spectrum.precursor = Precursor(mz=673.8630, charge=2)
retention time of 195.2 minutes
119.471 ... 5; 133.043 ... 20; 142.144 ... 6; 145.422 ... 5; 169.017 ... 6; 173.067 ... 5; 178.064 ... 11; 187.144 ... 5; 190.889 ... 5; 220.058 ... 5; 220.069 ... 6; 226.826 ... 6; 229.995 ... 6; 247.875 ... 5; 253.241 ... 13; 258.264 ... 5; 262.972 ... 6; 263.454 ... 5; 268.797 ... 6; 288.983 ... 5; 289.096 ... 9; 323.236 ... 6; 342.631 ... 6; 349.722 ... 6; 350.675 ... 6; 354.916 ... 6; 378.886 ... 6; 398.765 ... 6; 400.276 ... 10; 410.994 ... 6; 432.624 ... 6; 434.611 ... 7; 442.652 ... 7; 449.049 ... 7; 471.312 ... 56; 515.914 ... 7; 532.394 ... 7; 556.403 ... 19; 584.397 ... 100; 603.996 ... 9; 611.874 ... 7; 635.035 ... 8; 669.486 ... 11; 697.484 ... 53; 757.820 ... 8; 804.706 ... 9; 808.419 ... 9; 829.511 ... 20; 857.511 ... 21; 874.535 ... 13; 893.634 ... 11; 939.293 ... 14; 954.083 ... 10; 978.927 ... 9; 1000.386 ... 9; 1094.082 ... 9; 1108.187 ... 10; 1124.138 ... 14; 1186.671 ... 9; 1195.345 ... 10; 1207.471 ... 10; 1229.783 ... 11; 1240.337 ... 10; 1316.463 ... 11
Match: (+229.16)-GLALLC(+57.02)QLDD
Estimated probability: 0.95
Mods: a TMT 6/10/11-plex tag on the N-terminus and carbamidomethylation on C6 | Formula: C55[13C]4H100N13[15N]O19S | Calculated mass: 1345.7114 Da | Matched intensity: 42% | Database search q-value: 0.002 | Source protein: Dynein axonemal heavy chain 7 (MGAL_10B016039, A0A8B6FCI2) | Location: 3997-4006 | Species: Mytilus galloprovincialis | Observed mass: 1345.711 Da
Annotation:
119.471 ... 5 (none); 133.043 ... 20 (imm. C(cam)); 142.144 ... 6 (none); 145.422 ... 5 (none); 169.017 ... 6 (none); 173.067 ... 5 (none); 178.064 ... 11 (none); 187.144 ... 5 (none); 190.889 ... 5 (none); 220.058 ... 5 (none); 220.069 ... 6 (none); 226.826 ... 6 (none); 229.995 ... 6 (none); 247.875 ... 5 (none); 253.241 ... 13 (none); 258.264 ... 5 (none); 262.972 ... 6 (none); 263.454 ... 5 (none); 268.797 ... 6 (none); 288.983 ... 5 (none); 289.096 ... 9 (none); 323.236 ... 6 (none); 342.631 ... 6 (none); 349.722 ... 6 (none); 350.675 ... 6 (none); 354.916 ... 6 (none); 378.886 ... 6 (none); 398.765 ... 6 (none); 400.276 ... 10 (b2); 410.994 ... 6 (none); 432.624 ... 6 (none); 434.611 ... 7 (none); 442.652 ... 7 (none); 449.049 ... 7 (none); 471.312 ... 56 (b3); 515.914 ... 7 (none); 532.394 ... 7 (none); 556.403 ... 19 (a4); 584.397 ... 100 (b4); 603.996 ... 9 (none); 611.874 ... 7 (none); 635.035 ... 8 (none); 669.486 ... 11 (a5); 697.484 ... 53 (b5); 757.820 ... 8 (none); 804.706 ... 9 (none); 808.419 ... 9 (none); 829.511 ... 20 (a6); 857.511 ... 21 (b6); 874.535 ... 13 (none); 893.634 ... 11 (none); 939.293 ... 14 (none); 954.083 ... 10 (none); 978.927 ... 9 (none); 1000.386 ... 9 (none); 1094.082 ... 9 (none); 1108.187 ... 10 (none); 1124.138 ... 14 (none); 1186.671 ... 9 (none); 1195.345 ... 10 (none); 1207.471 ... 10 (none); 1229.783 ... 11 (none); 1240.337 ... 10 (none); 1316.463 ... 11 (none)

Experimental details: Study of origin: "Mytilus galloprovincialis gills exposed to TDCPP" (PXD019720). Organism of origin: Mytilus galloprovincialis. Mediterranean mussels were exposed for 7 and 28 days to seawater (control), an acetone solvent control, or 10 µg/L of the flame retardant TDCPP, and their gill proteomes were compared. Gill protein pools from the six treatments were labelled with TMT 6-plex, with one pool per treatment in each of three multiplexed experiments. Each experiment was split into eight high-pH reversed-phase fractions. The sample: run type: fraction series; material: gills; mixed conditions: control, solvent control (acetone) and TDCPP 10 µg/L at 7 and 28 days; extract: high pH reversed-phase peptide fraction; fraction: fraction 4. Proteolytic enzyme: trypsin. Acquisition was done on LTQ Orbitrap Elite.